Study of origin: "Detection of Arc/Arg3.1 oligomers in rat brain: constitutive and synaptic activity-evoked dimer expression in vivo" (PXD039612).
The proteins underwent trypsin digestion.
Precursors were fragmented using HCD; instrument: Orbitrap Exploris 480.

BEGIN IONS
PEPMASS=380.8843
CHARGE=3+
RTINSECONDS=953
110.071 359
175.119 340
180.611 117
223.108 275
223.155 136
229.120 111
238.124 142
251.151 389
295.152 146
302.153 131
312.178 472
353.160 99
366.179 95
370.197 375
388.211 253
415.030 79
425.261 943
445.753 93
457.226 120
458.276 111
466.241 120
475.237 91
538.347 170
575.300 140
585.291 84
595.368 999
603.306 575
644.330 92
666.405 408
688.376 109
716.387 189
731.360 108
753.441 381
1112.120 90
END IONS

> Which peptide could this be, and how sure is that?
HLHSAGIIHR - 99%

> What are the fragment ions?
175.119 is y1+, 312.178 is y2+, 425.261 is y3+, 538.347 is y4+, 595.368 is y5+, 666.405 is y6+, 753.441 is y7+, 445.753 is y8++, 251.151 is b2+, 388.211 is b3+, 475.237 is b4+, 238.124 is b4++, 603.306 is b6+, 302.153 is b6++, 716.387 is b7+, 295.152 is y2-NH3+, 370.197 is b3-H2O+, 457.226 is b4-H2O+, 229.120 is b4-H2O++, 585.291 is b6-H2O+, 223.155 is a2+, 353.160 is int. HSAG, 110.071 is imm. H

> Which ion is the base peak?
The peak at m/z 595.368 belongs to y5+, i.e. the last 5 residues (GIIHR), charge 1+.

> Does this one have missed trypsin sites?
No.

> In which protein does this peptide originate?
Mitogen-activated protein kinase 8 (Mapk8, P49185), residues 141 to 150; the same sequence is also encoded elsewhere (other genes: 3).

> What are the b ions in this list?
b2, b3, b4, b6 and b7.